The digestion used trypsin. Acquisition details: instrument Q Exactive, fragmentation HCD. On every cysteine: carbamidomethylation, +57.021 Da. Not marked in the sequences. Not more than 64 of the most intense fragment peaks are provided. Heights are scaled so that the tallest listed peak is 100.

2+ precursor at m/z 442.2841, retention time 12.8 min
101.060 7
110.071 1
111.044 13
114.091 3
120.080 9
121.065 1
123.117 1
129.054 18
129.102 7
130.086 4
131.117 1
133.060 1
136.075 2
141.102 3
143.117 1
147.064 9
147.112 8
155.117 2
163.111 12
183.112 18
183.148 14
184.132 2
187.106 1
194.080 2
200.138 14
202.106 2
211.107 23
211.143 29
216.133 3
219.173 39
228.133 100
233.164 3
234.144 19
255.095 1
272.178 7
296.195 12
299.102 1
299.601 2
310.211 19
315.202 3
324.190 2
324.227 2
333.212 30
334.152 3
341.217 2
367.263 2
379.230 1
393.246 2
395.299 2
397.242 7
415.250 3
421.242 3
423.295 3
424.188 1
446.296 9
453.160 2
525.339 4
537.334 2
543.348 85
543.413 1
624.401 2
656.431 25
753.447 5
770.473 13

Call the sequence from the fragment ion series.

Converting the precursor at m/z 442.2841 (2+) to neutral mass gives 882.554 Da.

y series, C-terminal end first, starting from the mass of water plus a proton (19.018):
y1 147.112: +128.094 = K
y2 234.144: +87.032 = S
y3 333.212: +99.068 = V
y4 446.296: +113.084 = L/I
y5 543.348: +97.052 = P
y6 656.431: +113.083 = L/I
y7 770.473: +114.042 = N
Subtract the last y ion from the whole peptide (MH+): 113.09 = L/I

b ions read from the N-terminal end; the starting point is a proton (1.007):
b2 228.133: +227.126 = a gap that fits A + R, or L/I + N, or Q + V (order open)
b3 341.217: +113.084 = L/I

Calculated mass 882.554 Da; matched peptide LNIPIVSK. These steps cannot tell L from I.

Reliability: firm
Matched peaks:
ion	m/z
y1-H2O	129.102
y1-NH3	130.086
y1	147.112
int. IP-CO	183.148
int. VS	187.106
a2	200.138
b2-NH3	211.107
int. IP	211.143
y2-H2O	216.133
b2	228.133
y2	234.144
y5++	272.178
int. PIV	310.211
y3-H2O	315.202
b3-NH3	324.190
int. IPI	324.227
y3	333.212
b3	341.217
int. PIVS	397.242
b4-NH3	421.242
int. IPIV	423.295
y4	446.296
y5-H2O	525.339
y5	543.348
y6	656.431
y7-NH3	753.447
y7	770.473